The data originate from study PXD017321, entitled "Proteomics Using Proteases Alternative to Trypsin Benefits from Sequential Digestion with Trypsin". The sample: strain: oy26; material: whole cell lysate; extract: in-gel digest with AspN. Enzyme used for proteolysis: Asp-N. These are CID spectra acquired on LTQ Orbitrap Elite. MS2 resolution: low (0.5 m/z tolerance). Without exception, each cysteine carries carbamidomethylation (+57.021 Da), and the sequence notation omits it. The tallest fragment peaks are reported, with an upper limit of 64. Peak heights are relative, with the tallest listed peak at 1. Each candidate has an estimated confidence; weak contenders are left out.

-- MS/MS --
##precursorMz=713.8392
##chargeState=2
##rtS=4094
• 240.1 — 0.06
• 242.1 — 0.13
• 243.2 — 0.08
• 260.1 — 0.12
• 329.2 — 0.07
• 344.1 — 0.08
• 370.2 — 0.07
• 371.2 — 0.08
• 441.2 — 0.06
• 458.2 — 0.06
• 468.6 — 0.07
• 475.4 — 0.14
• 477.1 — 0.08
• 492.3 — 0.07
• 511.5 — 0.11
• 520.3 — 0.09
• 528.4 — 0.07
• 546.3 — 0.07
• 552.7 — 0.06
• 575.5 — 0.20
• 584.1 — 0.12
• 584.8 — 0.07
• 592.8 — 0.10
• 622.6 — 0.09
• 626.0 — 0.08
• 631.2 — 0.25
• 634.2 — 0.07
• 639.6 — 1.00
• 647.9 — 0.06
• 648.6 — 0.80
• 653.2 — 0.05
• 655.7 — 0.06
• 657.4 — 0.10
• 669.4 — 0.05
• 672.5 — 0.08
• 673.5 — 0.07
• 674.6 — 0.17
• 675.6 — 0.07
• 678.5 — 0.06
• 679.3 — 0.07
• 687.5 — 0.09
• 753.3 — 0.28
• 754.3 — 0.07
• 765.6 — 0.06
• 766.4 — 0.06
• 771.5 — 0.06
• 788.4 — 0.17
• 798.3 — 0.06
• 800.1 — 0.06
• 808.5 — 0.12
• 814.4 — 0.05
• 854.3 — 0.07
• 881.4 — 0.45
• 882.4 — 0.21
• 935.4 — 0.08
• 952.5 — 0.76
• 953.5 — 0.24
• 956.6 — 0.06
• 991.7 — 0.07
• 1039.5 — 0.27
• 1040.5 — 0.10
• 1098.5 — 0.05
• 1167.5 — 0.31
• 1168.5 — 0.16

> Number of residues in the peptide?
12 amino acid residues.

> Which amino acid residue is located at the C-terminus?
Leucine or isoleucine (L/I)

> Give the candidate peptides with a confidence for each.
DGRYFNQASQQL
How sure: secure

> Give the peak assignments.
ion	m/z
b(11)^2	648.6
b(8)	952.5
b(7)	881.4
b(10)	1167.5
b(6)	753.3
b(9)	1039.5
b(8) 13C	953.5
b(7) 13C	882.4
y(7)	788.4
y(6)	674.6
b(10) 13C	1168.5
y(2)-H2O	242.1
y(2)	260.1
b(9) 13C	1040.5
y(6)-NH3	657.4
b(9)^2	520.3
y(3)-NH3	371.2
y(5)	546.3
b(6) 13C	754.3
b(3)	329.2
y(6) 13C	675.6
y(3)-H2O	370.2
b(4)	492.3
y(4)-NH3	458.2
y(7)-NH3	771.5
y(9)	1098.5

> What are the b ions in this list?
b3, b4, b6, b7, b8, b9, b10 and b11.

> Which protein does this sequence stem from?
Uncharacterized peptidase C22G7.01c (SPAC22G7.01c, Q09795), residues 69 to 80.